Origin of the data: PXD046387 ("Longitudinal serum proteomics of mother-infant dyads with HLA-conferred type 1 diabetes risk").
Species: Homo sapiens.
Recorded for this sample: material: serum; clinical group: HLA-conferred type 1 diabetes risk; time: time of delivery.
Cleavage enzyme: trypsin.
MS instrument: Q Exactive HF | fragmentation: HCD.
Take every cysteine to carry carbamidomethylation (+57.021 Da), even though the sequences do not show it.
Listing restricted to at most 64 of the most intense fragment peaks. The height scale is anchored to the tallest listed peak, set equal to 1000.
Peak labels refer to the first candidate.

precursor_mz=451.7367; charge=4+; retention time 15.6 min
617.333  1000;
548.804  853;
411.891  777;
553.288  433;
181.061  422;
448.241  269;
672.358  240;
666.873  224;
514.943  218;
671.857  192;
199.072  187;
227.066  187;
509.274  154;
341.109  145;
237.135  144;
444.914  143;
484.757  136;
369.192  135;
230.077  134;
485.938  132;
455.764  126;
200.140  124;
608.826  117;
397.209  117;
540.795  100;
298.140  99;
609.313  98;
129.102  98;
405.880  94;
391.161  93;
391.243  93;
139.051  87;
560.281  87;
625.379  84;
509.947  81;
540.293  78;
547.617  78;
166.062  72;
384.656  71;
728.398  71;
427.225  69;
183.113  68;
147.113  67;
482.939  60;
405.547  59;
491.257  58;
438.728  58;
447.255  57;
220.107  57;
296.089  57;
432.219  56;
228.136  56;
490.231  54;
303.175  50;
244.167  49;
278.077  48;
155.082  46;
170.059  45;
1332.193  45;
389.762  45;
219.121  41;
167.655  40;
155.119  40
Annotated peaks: 129.102 -> y1-18, 147.113 -> y1, 200.140 -> internal NL-28, 227.066 -> b2-18, 228.136 -> internal NL, 230.077 -> internal DN, 237.135 -> internal VH, 244.167 -> y2, 341.109 -> b3-18, 391.243 -> y6(2+), 411.891 -> y9(3+), 444.914 -> y10(3+), 447.255 -> y7-17(2+), 455.764 -> y7(2+), 540.293 -> y8-17(2+), 540.795 -> y8-17(2+) iso1, 548.804 -> y8(2+), 608.826 -> y9-17(2+), 617.333 -> y9(2+), 625.379 -> y5, 666.873 -> y10(2+)
Ranked matches:
  EDNLVHWERPQRPK [99%]
PTMs: none
Chemical formula: C79H122N26O23
Precursor error: +0.0 ppm
Intensity explained: 51%
Backbone bonds with an ion: 8 of 13
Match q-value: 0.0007
Taxon: Homo sapiens